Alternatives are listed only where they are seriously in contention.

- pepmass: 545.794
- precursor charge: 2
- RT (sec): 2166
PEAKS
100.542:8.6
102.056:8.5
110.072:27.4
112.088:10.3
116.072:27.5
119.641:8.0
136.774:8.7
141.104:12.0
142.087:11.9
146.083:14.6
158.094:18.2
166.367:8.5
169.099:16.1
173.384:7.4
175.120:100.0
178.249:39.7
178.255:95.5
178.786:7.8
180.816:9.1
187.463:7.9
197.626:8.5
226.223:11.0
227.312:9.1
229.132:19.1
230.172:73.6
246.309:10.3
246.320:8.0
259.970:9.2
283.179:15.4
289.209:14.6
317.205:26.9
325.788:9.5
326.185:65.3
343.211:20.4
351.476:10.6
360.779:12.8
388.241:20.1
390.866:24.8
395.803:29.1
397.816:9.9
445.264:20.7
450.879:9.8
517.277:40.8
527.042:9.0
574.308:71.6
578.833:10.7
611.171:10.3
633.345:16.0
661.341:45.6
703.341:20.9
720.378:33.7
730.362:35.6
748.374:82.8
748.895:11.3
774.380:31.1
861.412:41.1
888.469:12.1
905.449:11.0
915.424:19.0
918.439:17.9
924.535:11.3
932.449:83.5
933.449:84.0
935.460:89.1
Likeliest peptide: [TMT6plex]-SAGESSPAR (0.99)
Modified residues: a TMT 6/10/11-plex tag on the N-terminus | Formula: C41[13C]4H76N13[15N]O17 | Intensity explained: 46% | Backbone bonds with an ion: 7 of 8 | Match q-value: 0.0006 | Protein match: VWA containing CoxE family protein (Dhaf_2760, B8FWH3) | Stretches of unproven order: P7-A8
Fragment assignments: imm(E) (102.056), imm(R-NH3) (112.088), y(1)-NH3 (158.094), y(1) (175.120), y(2)-NH3 (229.132), whole tag (230.172), a(1) (289.209), b(1) (317.205), y(3)-NH3 (326.185), y(3) (343.211), b(2) (388.241), b(3) (445.264), y(5) (517.277), b(4) (574.308), a(5) (633.345), b(5) (661.341), y(7) (703.341), a(6) (720.378), b(6)-H2O (730.362), b(6) (748.374), y(8) (774.380)

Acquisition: Sample source (organism): Desulfitobacterium hafniense DCB-2. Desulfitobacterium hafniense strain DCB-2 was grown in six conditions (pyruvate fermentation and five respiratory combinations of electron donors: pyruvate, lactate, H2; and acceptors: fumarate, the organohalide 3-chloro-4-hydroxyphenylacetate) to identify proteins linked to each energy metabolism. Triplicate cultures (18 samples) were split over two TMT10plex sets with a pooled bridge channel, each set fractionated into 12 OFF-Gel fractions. Recorded for this sample: strain: DCB-2; material: cells; extract: OFF-Gel peptide fraction; fraction: 07. The proteins had been digested by trypsin. Peptides were fragmented with HCD and the spectra were recorded on Orbitrap Fusion Lumos.